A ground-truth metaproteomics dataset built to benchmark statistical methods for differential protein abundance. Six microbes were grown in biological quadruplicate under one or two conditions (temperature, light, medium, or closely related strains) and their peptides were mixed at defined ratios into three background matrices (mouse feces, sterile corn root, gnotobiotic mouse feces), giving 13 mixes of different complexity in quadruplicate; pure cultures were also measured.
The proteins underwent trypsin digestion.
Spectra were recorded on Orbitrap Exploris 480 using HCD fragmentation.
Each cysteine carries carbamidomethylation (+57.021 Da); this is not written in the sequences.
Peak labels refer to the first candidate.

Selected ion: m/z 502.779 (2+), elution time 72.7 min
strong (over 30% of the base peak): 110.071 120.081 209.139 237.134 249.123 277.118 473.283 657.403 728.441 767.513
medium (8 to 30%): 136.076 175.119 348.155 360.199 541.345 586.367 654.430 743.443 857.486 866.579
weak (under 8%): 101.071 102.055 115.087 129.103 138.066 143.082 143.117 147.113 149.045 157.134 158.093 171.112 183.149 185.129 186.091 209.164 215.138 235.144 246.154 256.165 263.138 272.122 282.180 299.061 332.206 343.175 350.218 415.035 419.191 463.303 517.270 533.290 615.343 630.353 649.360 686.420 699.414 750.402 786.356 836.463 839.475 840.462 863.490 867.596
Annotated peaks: 728.441 -> y7+, 120.081 -> imm. F, 249.123 -> a2+, 277.118 -> b2+, 657.403 -> y6+, 473.283 -> y4+, 586.367 -> y5+, 348.155 -> b3+, 857.486 -> y8+, 360.199 -> y3+, 175.119 -> y1+, 102.055 -> imm. E, 419.191 -> b4+, 115.087 -> AA-CO internal, 256.165 -> AAI internal, 143.082 -> AA internal, 839.475 -> y8-H2O+, 157.134 -> AI-CO internal, 246.154 -> y2+, 185.129 -> AI internal, 343.175 -> y3-NH3+, 840.462 -> y8-NH3+, 272.122 -> EAA internal, 158.093 -> y1-NH3+
Call: FEAAILNAR
ID confidence: 99%
Modifications: none
Elemental formula: C45H73N13O13
Intensity explained: 60%
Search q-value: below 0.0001
Probable co-eluting peptide: HVILPIVGR (2+), giving 237.134 -> b2+, 350.218 -> b3+, 463.303 -> b4+, 541.345 -> y5+, 654.430 -> y6+, 767.513 -> y7+, 866.579 -> y8+